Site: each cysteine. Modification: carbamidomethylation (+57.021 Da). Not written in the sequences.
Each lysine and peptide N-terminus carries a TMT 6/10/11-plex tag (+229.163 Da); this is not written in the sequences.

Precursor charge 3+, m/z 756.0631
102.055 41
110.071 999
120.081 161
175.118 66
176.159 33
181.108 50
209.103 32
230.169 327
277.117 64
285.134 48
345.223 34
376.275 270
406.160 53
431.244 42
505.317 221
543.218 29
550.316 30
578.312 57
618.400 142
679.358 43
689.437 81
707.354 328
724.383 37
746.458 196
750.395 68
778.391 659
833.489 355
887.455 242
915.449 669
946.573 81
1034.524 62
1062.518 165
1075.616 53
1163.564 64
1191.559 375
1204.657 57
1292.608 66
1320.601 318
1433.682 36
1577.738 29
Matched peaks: 376.275 (y1), 505.317 (y2), 618.400 (y3), 689.437 (y4), 345.223 (y4++), 746.458 (y5), 833.489 (y6), 946.573 (y7), 1075.616 (y8), 1204.657 (y9), 431.244 (b2), 578.312 (b3), 707.354 (b4), 778.391 (b5), 915.449 (b6), 1062.518 (b7), 1191.559 (b8), 1320.601 (b9), 1433.682 (b10), 1577.738 (b12), 550.316 (a3), 679.358 (a4), 750.395 (a5), 887.455 (a6), 1034.524 (a7), 1163.564 (a8), 1292.608 (a9), 181.108 (internal AH-CO), 209.103 (internal AH), 277.117 (internal FE), 285.134 (internal HF), 406.160 (internal FEE), 543.218 (internal HFEE), 102.055 (Imm-E), 110.071 (Imm-H), 120.081 (Imm-F), 230.169 (cleaved tag)
Best match: SNFEAHFEEISGAIEK (99%)
PTMs: only the fixed ones
Chemical formula: C96[13C]8H158N22[15N]2O32
Monoisotopic mass: 2265.1683 Da
Cleavages seen: 14 of 15
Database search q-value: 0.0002
Source protein: Uncharacterized protein (NEMVEDRAFT_v1g242846, A7S4R7)
Protein's organism: Nematostella vectensis
Neutral mass: 2265.167 Da
Order taken from the database: S1-N2

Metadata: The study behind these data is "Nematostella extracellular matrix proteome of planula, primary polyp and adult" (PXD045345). The sample originates from Nematostella vectensis. Experimental condition: material: decellularized mesoglea (extracellular matrix). The sample was digested using trypsin. The mass spectrometer used for acquisition was Q Exactive.